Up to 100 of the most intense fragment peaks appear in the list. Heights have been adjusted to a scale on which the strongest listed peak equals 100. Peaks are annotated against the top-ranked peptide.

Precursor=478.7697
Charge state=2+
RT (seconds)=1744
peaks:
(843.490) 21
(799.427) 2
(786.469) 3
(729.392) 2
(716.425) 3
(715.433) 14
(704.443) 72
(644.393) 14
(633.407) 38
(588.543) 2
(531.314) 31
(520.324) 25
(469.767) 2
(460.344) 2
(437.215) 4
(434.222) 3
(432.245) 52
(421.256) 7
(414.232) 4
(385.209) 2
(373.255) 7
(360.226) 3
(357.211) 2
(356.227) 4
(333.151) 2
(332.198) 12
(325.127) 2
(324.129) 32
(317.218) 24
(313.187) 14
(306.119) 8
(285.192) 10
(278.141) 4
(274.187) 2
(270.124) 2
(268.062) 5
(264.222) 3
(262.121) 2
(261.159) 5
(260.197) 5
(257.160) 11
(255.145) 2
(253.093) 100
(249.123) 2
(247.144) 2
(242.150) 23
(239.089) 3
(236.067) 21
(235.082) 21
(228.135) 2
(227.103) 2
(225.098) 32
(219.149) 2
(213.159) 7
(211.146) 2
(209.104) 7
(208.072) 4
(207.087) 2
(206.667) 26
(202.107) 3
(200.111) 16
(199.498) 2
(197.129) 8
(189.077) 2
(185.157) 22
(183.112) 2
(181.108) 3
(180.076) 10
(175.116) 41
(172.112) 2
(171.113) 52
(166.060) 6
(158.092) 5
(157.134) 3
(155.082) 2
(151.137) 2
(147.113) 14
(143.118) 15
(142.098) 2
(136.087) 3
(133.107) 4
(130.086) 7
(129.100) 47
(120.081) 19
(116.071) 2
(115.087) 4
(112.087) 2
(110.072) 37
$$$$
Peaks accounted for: Imm-H (110.072), Imm-R-NH3 (112.087), Imm-F (120.081), y1-NH3 (158.092), y1 (175.116), internal-HA-CO (181.108), internal-HA (209.104), internal-FV-CO (219.149), a2 (225.098), b2-H2O (235.082), internal-FV (247.144), b2 (253.093), y2-NH3 (257.160), internal-LF (261.159), y2 (274.187), b3-H2O (306.119), b3 (324.129), internal-ALF (332.198), y3-NH3 (356.227), internal-LFV (360.226), y3 (373.255), y7++ (421.256), b4 (437.215), p-H2O++ (469.767), y4 (520.324), y5 (633.407), y6 (704.443)
Call: DHALFVVR (confidence 99%)
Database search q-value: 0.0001; Protein match: Fibrillarin-like rRNA/tRNA 2'-O-methyltransferase (flpA, Q8U4M2); Protein positions: 218-225; Species: Pyrococcus furiosus; Residues the ladder does not order: none

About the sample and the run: The sample is from Pyrococcus furiosus. The peptides result from digestion with trypsin. Acquisition was done on Q Exactive HF.